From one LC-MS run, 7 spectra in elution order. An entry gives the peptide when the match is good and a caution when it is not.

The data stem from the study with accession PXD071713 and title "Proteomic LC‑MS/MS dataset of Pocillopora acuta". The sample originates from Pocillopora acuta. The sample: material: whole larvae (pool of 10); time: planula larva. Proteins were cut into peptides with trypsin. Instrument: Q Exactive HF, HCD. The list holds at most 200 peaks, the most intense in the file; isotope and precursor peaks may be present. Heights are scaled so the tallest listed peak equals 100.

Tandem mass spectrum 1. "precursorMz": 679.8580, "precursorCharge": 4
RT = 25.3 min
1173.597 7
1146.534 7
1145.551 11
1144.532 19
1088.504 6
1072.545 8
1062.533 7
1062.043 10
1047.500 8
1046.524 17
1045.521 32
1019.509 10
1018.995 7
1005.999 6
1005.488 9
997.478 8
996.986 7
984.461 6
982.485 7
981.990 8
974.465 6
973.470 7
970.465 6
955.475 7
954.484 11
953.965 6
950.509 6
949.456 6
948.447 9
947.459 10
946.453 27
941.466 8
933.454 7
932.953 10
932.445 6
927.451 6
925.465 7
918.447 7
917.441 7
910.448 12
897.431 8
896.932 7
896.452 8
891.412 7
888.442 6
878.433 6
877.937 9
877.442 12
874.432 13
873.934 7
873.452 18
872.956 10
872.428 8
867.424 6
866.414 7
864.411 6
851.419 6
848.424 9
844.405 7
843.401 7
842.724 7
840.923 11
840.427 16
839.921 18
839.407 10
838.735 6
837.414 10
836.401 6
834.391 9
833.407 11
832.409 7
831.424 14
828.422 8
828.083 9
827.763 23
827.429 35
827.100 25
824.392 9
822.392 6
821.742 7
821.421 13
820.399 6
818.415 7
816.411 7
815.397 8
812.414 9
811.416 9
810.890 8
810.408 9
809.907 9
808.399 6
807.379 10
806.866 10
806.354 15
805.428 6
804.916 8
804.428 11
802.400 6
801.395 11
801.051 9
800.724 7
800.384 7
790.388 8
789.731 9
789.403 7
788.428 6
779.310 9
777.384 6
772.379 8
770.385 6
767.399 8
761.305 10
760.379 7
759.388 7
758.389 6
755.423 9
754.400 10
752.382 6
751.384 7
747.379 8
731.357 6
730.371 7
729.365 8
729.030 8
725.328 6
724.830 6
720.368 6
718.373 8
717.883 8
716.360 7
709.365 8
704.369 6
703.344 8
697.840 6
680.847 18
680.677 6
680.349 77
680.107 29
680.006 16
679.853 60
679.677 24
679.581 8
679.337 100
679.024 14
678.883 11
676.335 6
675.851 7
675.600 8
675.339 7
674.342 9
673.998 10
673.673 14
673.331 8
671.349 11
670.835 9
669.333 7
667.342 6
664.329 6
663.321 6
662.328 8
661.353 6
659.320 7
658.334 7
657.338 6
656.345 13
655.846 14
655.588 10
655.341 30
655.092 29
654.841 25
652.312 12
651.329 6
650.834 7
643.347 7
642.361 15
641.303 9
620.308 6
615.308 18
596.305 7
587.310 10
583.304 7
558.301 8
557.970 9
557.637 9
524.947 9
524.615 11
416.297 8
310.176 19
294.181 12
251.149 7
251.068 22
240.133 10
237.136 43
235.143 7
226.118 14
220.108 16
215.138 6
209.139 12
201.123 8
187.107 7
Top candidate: VHLDKLQQTNVEHKVDTFSSVYK with an M+1 precursor
Confidence in the match: 98%
Runners-up: none
Molecular formula: C121H191N33O38
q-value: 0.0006
Fragment assignments:
* 310.18 = y2
* 583.30 = y5
* 831.42 = y7
* 946.45 = y8
* 1045.52 = y9
* 587.31 = y10++
* 720.37 = y12++
* 877.44 = y15++
* 941.47 = y16++
* 1062.04 = y18++
* 789.40 = y20+++
* 827.10 = y21+++
* 654.84 = y22++++
* 237.14 = b2
* 557.64 = b14+++
* 932.95 = y16-NH3++
* 996.99 = y17-NH3++
* 209.14 = a2
* 557.97 = b14+++ isotope
* 558.30 = b14+++ 2nd isotope
* 655.09 = y22++++ isotope
* 655.34 = y22++++ 2nd isotope
* 655.59 = y22++++ 3rd isotope
* 789.73 = y20+++ isotope
* 827.43 = y21+++ isotope
* 827.76 = y21+++ 2nd isotope
* 877.94 = y15++ isotope
* 878.43 = y15++ 2nd isotope
* 933.45 = y16-NH3++ isotope
* 947.46 = y8 isotope
* 1046.52 = y9 isotope

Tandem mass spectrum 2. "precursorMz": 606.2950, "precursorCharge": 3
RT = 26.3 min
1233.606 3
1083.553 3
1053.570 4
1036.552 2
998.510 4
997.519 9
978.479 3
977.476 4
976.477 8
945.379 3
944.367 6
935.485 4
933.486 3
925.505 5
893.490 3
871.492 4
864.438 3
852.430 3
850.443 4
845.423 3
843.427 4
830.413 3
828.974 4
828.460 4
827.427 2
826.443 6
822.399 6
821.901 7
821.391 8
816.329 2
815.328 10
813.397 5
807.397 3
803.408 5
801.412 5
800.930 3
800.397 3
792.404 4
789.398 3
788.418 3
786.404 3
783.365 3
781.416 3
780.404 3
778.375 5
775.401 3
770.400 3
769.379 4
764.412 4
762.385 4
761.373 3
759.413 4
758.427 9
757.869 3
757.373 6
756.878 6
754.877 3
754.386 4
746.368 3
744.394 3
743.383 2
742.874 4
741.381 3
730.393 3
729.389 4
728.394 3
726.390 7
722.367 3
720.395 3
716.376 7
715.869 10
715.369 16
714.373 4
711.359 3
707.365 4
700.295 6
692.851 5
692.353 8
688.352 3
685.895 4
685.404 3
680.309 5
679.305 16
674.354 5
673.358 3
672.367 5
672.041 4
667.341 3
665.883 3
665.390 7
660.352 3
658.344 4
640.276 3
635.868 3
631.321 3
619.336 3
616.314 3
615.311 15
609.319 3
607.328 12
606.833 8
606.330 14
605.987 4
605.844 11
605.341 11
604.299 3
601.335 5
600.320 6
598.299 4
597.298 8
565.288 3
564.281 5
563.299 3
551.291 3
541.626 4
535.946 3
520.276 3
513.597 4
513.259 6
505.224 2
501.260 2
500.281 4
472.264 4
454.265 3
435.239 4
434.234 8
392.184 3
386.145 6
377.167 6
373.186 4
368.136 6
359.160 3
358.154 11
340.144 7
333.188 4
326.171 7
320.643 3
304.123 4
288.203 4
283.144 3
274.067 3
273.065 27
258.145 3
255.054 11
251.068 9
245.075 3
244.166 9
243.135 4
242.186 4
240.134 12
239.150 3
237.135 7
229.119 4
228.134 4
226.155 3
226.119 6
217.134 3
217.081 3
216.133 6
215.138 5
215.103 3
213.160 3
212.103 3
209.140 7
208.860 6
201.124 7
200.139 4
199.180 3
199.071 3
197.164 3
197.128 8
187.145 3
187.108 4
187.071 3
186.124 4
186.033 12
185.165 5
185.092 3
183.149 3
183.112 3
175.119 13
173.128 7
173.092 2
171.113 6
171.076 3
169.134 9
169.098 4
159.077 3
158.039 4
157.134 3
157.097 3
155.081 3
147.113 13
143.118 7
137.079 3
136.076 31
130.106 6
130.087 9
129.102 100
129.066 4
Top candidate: KLLQM[+15.9949]AGIEDCYTSAR with an M+2 precursor
Confidence in the match: 75%
Runners-up: KLLQ[+0.9840]M[+15.9949]AGIEDCYTSAR with an M+1 precursor [15%]
Fragment assignments for the first candidate:
* 175.12 = y1
* 333.19 = y3
* 434.23 = y4
* 597.30 = y5
* 700.30 = y6
* 815.33 = y7
* 944.37 = y8
* 242.19 = b2
* 758.43 = b7
* 871.49 = b8
* 169.13 = b3-H2O++
* 741.38 = b7-NH3
* 136.08 = imm(Y)
* 137.08 = imm(Y) isotope
* 435.24 = y4 isotope
* 598.30 = y5 isotope
* 816.33 = y7 isotope

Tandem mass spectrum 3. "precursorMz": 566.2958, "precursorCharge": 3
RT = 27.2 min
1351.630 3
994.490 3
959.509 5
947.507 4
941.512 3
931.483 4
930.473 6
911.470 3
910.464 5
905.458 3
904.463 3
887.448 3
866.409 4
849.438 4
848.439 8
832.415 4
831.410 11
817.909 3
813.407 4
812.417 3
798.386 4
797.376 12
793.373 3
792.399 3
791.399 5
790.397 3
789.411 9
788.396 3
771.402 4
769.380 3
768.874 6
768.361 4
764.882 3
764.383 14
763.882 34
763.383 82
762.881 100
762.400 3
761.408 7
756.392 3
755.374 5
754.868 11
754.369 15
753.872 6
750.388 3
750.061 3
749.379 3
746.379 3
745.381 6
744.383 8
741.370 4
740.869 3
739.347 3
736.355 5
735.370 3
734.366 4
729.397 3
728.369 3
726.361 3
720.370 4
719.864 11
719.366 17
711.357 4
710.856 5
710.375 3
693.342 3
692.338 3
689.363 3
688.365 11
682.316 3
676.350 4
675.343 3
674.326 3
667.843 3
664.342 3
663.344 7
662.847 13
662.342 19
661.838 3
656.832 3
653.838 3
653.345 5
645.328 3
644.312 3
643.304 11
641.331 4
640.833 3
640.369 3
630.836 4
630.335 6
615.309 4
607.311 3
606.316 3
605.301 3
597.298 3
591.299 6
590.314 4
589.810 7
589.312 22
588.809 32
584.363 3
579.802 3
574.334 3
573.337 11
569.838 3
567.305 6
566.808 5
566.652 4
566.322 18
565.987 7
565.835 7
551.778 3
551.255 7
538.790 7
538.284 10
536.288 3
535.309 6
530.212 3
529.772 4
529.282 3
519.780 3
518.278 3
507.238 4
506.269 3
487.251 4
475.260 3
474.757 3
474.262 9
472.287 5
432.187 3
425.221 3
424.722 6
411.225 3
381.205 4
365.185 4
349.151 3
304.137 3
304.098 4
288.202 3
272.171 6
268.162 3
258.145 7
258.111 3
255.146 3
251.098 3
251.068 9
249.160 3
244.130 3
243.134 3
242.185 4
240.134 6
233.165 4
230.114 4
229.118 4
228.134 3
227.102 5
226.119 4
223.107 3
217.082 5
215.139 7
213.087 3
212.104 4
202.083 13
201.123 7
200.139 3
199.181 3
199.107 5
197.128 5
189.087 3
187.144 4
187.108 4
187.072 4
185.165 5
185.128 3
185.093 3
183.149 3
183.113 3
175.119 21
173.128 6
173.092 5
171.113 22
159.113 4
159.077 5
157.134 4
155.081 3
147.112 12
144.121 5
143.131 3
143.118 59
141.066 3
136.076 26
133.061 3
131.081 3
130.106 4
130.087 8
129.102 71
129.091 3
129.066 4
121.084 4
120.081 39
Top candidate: AVSNFTQVSPEFGRR with an M+2 precursor
Confidence in the match: 99%
Runners-up: none
Molecular formula: C74H115N23O23
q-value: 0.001
Fragment assignments:
* 175.12 = y1
* 535.31 = y4
* 268.16 = y4++
* 761.41 = y6
* 381.21 = y6++
* 848.44 = y7
* 424.72 = y7++
* 947.51 = y8
* 474.26 = y8++
* 538.28 = y9++
* 588.81 = y10++
* 662.34 = y11++
* 719.37 = y12++
* 762.88 = y13++
* 812.42 = y14++
* 171.11 = b2
* 258.15 = b3
* 518.28 = y4-NH3
* 744.38 = y6-NH3
* 831.41 = y7-NH3
* 930.47 = y8-NH3
* 529.28 = y9-H2O++
* 529.77 = y9-NH3++
* 579.80 = y10-H2O++
* 653.35 = y11-H2O++
* 653.84 = y11-NH3++
* 710.86 = y12-NH3++
* 753.87 = y13-H2O++
* 754.37 = y13-NH3++
* 240.13 = b3-H2O
* 143.12 = a2
* 159.11 = int VS-CO
* 185.09 = int SP
* 187.11 = int VS
* 199.11 = int PE-CO
* 200.14 = int QV-CO
* 202.08 = int SN
* 212.10 = int TQ-H2O
* 227.10 = int PE
* 228.13 = int QV
* 230.11 = int TQ
* 349.15 = int SNF
* 120.08 = imm(F)
* 121.08 = imm(F) isotope
* 144.12 = a2 isotope
* 425.22 = y7++ isotope
* 538.79 = y9++ isotope
* 589.31 = y10++ isotope
* 589.81 = y10++ 2nd isotope
* 590.31 = y10++ 3rd isotope
* 662.85 = y11++ isotope
* 663.34 = y11++ 2nd isotope
* 711.36 = y12-NH3++ isotope
* 719.86 = y12++ isotope
* 720.37 = y12++ 2nd isotope
* 745.38 = y6-NH3 isotope
* 746.38 = y6-NH3 2nd isotope
* 754.87 = y13-NH3++ isotope
* 755.37 = y13-NH3++ 2nd isotope
* 763.38 = y13++ isotope
* 763.88 = y13++ 2nd isotope
* 764.38 = y13++ 3rd isotope
* 832.42 = y7-NH3 isotope
* 849.44 = y7 isotope
* 931.48 = y8-NH3 isotope

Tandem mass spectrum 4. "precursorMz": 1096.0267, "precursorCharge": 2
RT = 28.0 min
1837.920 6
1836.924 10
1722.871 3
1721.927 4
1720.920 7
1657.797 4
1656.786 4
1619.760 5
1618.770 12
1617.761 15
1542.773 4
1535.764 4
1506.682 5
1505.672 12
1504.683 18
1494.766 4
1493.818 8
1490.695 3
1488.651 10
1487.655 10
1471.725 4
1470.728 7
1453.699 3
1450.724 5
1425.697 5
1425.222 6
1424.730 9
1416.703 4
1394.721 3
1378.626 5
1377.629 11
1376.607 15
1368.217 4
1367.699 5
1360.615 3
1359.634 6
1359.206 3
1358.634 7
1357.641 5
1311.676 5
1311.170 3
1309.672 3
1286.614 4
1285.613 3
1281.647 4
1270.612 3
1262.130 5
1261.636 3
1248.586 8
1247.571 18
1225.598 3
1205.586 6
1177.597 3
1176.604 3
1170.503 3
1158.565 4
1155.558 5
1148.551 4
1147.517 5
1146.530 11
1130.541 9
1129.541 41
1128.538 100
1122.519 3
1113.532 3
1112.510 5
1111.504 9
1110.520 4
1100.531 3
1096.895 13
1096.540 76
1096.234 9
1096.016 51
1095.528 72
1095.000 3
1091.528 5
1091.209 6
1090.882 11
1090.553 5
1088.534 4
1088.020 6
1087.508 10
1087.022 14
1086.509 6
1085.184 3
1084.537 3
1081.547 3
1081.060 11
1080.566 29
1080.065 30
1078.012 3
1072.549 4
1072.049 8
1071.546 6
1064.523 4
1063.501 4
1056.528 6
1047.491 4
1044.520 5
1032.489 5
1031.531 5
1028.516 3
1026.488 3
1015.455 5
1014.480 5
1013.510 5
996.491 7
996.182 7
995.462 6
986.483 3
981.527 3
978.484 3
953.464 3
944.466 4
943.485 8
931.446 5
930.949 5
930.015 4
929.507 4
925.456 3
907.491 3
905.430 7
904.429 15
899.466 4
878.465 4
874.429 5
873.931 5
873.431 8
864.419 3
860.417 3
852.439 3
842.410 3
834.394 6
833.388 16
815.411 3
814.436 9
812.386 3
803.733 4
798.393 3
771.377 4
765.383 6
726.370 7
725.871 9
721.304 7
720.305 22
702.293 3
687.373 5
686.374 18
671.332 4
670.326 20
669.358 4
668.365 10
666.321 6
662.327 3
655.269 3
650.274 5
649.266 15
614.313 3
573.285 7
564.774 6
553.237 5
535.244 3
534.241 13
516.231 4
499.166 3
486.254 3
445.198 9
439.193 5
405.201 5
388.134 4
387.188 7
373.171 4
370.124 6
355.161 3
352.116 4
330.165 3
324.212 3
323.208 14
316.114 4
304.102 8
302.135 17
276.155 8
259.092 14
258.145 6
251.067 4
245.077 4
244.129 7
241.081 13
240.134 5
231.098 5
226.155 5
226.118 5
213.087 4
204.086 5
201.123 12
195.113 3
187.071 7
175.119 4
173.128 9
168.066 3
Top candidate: SLEDKLQETNQALADEEEK with an M+1 precursor
Confidence in the match: 99%
Runners-up: none
Molecular formula: C90H148N24O39
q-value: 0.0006
Fragment assignments:
* 276.16 = y2
* 405.20 = y3
* 534.24 = y4
* 649.27 = y5
* 720.31 = y6
* 833.39 = y7
* 904.43 = y8
* 1032.49 = y9
* 1146.53 = y10
* 1247.57 = y11
* 1376.61 = y12
* 1504.68 = y13
* 1617.76 = y14
* 873.43 = y15++
* 930.95 = y16++
* 995.46 = y17++
* 201.12 = b2
* 330.17 = b3
* 445.20 = b4
* 573.29 = b5
* 686.37 = b6
* 814.44 = b7
* 943.49 = b8
* 1044.52 = b9
* 1158.57 = b10
* 1286.61 = b11
* 1357.64 = b12
* 1470.73 = b13
* 1656.79 = b15
* 258.15 = y2-H2O
* 387.19 = y3-H2O
* 516.23 = y4-H2O
* 702.29 = y6-H2O
* 1014.48 = y9-H2O
* 1015.46 = y9-NH3
* 1128.54 = y10-H2O
* 1358.63 = y12-H2O
* 1487.66 = y13-NH3
* 864.42 = y15-H2O++
* 668.37 = b6-H2O
* 669.36 = b6-NH3
* 925.46 = b8-H2O
* 670.33 = b12-H2O++
* 1453.70 = b13-NH3
* 173.13 = a2
* 1086.51 = precursor-H2O++
* 1087.02 = precursor-NH3++
* 1095.53 = precursor++
* 187.07 = int AD
* 213.09 = int ET-H2O
* 231.10 = int ET
* 241.08 = int EE-H2O
* 244.13 = int DK
* 245.08 = int ED
* 259.09 = int EE
* 316.11 = int ADE
* 355.16 = int EDK-H2O
* 370.12 = int EEE-H2O
* 373.17 = int EDK
* 388.13 = int EEE
* 486.25 = int LEDK
* 535.24 = y4 isotope
* 650.27 = y5 isotope
* 687.37 = b6 isotope
* 721.30 = y6 isotope
* 834.39 = y7 isotope
* 873.93 = y15++ isotope
* 874.43 = y15++ 2nd isotope
* 905.43 = y8 isotope
* 931.45 = y16++ isotope
* 1129.54 = y10-H2O isotope
* 1130.54 = y10-H2O 2nd isotope
* 1359.63 = y12-H2O isotope
* 1471.73 = b13 isotope
* 1488.65 = y13-NH3 isotope
* 1618.77 = y14 isotope
* 1619.76 = y14 2nd isotope
* 1657.80 = b15 isotope

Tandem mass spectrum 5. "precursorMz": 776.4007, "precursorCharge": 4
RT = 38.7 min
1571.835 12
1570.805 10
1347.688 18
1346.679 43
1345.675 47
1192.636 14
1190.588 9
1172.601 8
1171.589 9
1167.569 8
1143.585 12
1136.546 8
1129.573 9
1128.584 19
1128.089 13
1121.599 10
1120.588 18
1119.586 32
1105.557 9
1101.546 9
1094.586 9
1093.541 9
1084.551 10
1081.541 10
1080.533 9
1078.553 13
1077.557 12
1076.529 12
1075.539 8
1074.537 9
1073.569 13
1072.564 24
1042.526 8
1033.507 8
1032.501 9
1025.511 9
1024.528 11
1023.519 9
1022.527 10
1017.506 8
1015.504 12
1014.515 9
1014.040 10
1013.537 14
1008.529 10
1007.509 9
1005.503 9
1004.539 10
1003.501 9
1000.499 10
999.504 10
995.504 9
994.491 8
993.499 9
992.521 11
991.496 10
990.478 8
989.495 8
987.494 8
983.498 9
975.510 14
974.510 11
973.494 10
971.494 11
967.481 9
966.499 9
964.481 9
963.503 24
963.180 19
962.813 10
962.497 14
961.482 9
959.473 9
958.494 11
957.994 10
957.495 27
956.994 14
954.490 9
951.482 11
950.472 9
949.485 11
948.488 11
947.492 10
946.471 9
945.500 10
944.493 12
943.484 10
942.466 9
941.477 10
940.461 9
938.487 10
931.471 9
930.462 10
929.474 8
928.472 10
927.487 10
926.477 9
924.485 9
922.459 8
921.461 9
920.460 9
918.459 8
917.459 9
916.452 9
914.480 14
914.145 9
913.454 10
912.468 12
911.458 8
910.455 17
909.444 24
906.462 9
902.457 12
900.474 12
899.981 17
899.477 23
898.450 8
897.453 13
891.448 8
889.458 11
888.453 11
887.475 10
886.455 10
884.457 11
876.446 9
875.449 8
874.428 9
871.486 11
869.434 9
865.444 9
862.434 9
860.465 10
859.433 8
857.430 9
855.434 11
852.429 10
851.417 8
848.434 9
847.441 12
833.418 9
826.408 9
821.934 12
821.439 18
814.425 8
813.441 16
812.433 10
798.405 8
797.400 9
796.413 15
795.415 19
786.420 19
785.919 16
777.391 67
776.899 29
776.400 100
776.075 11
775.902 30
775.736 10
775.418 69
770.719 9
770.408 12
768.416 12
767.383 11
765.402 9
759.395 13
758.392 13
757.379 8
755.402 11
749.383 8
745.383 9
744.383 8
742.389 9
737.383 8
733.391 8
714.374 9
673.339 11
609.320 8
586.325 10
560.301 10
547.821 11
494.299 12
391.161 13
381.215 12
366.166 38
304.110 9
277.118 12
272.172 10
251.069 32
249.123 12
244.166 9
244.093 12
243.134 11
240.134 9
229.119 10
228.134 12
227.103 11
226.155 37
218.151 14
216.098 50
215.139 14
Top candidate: TNFENIKTQLDGVAPKPEPINWDLYAK with an M+1 precursor
Confidence in the match: 85%
Runners-up: something else [15%]
Molecular formula: C142H217N35O43
Fragment assignments:
* 218.15 = y2
* 381.22 = y3
* 494.30 = y4
* 609.32 = y5
* 795.42 = y6
* 909.44 = y7
* 1022.53 = y8
* 1119.59 = y9
* 560.30 = y9++
* 1345.68 = y11
* 673.34 = y11++
* 737.38 = y12++
* 1570.81 = y13
* 785.92 = y13++
* 821.44 = y14++
* 899.48 = y16++
* 956.99 = y17++
* 1013.54 = y18++
* 1077.56 = y19++
* 1128.09 = y20++
* 216.10 = b2
* 847.44 = b7
* 948.49 = b8
* 1076.53 = b9
* 927.49 = b17++
* 891.45 = y7-H2O
* 1004.54 = y8-H2O
* 1005.50 = y8-NH3
* 812.43 = y14-H2O++
* 930.46 = b8-H2O
* 1171.59 = b10-H2O
* 757.38 = b14-H2O++
* 983.50 = b18-NH3++
* 228.13 = int GVA
* 391.16 = int NFE
* 786.42 = y13++ isotope
* 796.41 = y6 isotope
* 821.93 = y14++ isotope
* 899.98 = y16++ isotope
* 910.46 = y7 isotope
* 911.46 = y7 2nd isotope
* 931.47 = b8-H2O isotope
* 949.49 = b8 isotope
* 957.50 = y17++ isotope
* 957.99 = y17++ 2nd isotope
* 958.49 = y17++ 3rd isotope
* 1014.04 = y18++ isotope
* 1120.59 = y9 isotope
* 1121.60 = y9 2nd isotope
* 1128.58 = y20++ isotope
* 1172.60 = b10-H2O isotope
* 1346.68 = y11 isotope
* 1347.69 = y11 2nd isotope

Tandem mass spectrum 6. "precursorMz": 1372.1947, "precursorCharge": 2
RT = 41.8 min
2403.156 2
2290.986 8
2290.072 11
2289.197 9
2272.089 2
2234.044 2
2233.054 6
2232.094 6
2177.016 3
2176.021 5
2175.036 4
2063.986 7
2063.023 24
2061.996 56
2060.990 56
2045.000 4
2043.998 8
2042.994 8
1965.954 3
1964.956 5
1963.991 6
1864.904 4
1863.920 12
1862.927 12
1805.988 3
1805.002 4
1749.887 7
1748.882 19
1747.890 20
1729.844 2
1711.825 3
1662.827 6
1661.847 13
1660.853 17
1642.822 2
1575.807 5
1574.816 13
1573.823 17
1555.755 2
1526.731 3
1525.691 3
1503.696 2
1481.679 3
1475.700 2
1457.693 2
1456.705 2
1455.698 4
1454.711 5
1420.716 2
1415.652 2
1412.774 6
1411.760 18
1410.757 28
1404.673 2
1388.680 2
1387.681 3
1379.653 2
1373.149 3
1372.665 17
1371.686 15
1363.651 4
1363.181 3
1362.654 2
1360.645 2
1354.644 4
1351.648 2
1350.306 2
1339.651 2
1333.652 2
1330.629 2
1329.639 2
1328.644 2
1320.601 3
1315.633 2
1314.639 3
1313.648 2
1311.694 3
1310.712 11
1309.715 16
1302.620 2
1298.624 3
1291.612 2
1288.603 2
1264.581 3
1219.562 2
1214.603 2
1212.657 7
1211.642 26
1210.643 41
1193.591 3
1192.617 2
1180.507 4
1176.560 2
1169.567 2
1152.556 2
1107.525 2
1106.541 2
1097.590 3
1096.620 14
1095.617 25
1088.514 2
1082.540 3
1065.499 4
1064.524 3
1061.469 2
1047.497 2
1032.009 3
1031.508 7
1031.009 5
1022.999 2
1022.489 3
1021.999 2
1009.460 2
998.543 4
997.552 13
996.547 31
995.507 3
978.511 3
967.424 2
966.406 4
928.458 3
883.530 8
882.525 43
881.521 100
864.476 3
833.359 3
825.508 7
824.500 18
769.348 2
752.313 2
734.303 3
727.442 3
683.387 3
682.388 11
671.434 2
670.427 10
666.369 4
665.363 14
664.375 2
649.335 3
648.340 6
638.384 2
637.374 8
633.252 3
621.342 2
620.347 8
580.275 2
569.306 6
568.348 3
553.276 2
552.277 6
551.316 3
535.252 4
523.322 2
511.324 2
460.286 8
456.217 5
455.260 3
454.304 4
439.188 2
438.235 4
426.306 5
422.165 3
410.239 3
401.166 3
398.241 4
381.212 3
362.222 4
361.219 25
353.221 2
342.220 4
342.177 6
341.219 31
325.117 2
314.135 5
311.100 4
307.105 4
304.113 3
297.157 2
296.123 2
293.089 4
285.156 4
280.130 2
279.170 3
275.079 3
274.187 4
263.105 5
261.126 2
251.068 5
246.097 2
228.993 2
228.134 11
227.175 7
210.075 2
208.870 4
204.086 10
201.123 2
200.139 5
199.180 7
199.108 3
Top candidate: LINLGGNPTDSSYTVDVDGPGPLVSVR with an M+1 precursor
Confidence in the match: 90%
Runners-up: none
Molecular formula: C119H192N32O42
Fragment assignments:
* 274.19 = y2
* 361.22 = y3
* 460.29 = y4
* 670.43 = y6
* 727.44 = y7
* 824.50 = y8
* 881.52 = y9
* 996.55 = y10
* 1095.62 = y11
* 1210.64 = y12
* 1309.72 = y13
* 1410.76 = y14
* 1573.82 = y15
* 1660.85 = y16
* 1747.89 = y17
* 1862.93 = y18
* 2060.99 = y20
* 1031.01 = y20++
* 2175.04 = y21
* 2232.09 = y22
* 227.18 = b2
* 341.22 = b3
* 454.30 = b4
* 511.32 = b5
* 568.35 = b6
* 682.39 = b7
* 995.51 = b10
* 1082.54 = b11
* 1169.57 = b12
* 1192.62 = y12-H2O
* 2042.99 = y20-H2O
* 1022.00 = y20-H2O++
* 1022.49 = y20-NH3++
* 1107.53 = y22-H2O++
* 2272.09 = y23-NH3
* 551.32 = b6-NH3
* 664.38 = b7-H2O
* 665.36 = b7-NH3
* 1064.52 = b11-H2O
* 1152.56 = b12-NH3
* 1314.64 = b13-H2O
* 1729.84 = b17-NH3
* 199.18 = a2
* 426.31 = a4
* 1363.18 = precursor-NH3++
* 199.11 = int PT
* 200.14 = int IN-CO
* 201.12 = int TV
* 228.13 = int IN
* 285.16 = int NLG
* 296.12 = int PTD-H2O
* 304.11 = int TDS
* 314.14 = int PTD
* 342.18 = int NLGG
* 398.24 = int INLG
* 401.17 = int PTDS
* 342.22 = b3 isotope
* 362.22 = y3 isotope
* 666.37 = b7-NH3 isotope
* 671.43 = y6 isotope
* 683.39 = b7 isotope
* 825.51 = y8 isotope
* 882.53 = y9 isotope
* 883.53 = y9 2nd isotope
* 997.55 = y10 isotope
* 1023.00 = y20-NH3++ isotope
* 1031.51 = y20++ isotope
* 1032.01 = y20++ 2nd isotope
* 1096.62 = y11 isotope
* 1211.64 = y12 isotope
* 1310.71 = y13 isotope
* 1315.63 = b13-H2O isotope
* 1411.76 = y14 isotope
* 1412.77 = y14 2nd isotope
* 1574.82 = y15 isotope
* 1575.81 = y15 2nd isotope
* 1661.85 = y16 isotope
* 1748.88 = y17 isotope
* 1749.89 = y17 2nd isotope
* 1863.92 = y18 isotope
* 2044.00 = y20-H2O isotope
* 2045.00 = y20-H2O 2nd isotope
* 2062.00 = y20 isotope
* 2176.02 = y21 isotope
* 2177.02 = y21 2nd isotope

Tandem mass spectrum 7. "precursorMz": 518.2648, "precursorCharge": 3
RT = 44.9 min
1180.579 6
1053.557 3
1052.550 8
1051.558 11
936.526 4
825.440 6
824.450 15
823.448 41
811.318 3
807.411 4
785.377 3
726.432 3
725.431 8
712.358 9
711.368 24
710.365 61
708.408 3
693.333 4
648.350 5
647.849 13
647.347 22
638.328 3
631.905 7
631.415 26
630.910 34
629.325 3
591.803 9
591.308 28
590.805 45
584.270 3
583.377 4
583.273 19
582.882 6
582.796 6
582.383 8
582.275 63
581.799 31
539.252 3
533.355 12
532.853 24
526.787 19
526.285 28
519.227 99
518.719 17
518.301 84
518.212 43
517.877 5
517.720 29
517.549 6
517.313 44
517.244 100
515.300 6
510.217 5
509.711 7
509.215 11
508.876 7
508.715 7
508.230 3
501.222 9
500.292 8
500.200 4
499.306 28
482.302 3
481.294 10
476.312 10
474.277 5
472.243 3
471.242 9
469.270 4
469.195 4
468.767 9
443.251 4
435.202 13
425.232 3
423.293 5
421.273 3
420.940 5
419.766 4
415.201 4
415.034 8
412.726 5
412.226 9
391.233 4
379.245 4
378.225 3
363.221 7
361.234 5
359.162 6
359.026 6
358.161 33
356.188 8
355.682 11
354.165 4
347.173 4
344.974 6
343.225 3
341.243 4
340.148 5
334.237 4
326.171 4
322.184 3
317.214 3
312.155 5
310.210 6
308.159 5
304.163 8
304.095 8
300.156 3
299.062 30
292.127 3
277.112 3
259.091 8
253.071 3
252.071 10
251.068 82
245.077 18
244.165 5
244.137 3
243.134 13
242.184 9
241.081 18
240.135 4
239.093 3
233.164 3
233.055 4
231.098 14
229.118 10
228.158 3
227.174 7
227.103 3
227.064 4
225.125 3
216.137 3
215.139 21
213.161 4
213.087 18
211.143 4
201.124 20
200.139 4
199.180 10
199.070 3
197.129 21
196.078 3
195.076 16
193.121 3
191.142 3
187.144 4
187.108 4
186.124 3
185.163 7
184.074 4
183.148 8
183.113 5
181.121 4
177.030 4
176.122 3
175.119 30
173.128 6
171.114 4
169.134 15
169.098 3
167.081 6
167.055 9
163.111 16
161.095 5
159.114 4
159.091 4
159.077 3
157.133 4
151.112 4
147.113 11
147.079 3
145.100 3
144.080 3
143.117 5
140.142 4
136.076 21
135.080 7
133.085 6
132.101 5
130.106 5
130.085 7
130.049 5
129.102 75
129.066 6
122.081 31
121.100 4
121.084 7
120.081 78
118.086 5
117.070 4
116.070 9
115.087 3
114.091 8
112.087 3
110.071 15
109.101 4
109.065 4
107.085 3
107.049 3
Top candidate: EEIEDIIKFMER with an M+1 precursor
Confidence in the match: 99%
Runners-up: none
Molecular formula: C68H110N16O23S
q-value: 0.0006
Fragment assignments:
* 175.12 = y1
* 304.16 = y2
* 435.20 = y3
* 582.28 = y4
* 710.37 = y5
* 355.68 = y5++
* 823.45 = y6
* 412.23 = y6++
* 936.53 = y7
* 468.77 = y7++
* 1051.56 = y8
* 526.29 = y8++
* 1180.58 = y9
* 590.81 = y9++
* 647.35 = y10++
* 259.09 = b2
* 501.22 = b4
* 693.33 = y5-NH3
* 347.17 = y5-NH3++
* 581.80 = y9-H2O++
* 241.08 = b2-H2O
* 354.17 = b3-H2O
* 231.10 = a2
* 340.15 = int IED-H2O
* 358.16 = int IED
* 471.24 = int IEDI
* 112.09 = imm(R-NH3)
* 120.08 = imm(F)
* 121.08 = imm(F) isotope
* 176.12 = y1 isotope
* 356.19 = y5++ isotope
* 359.16 = int IED isotope
* 412.73 = y6++ isotope
* 469.27 = y7++ isotope
* 472.24 = int IEDI isotope
* 526.79 = y8++ isotope
* 591.31 = y9++ isotope
* 647.85 = y10++ isotope
* 648.35 = y10++ 2nd isotope
* 711.37 = y5 isotope
* 824.45 = y6 isotope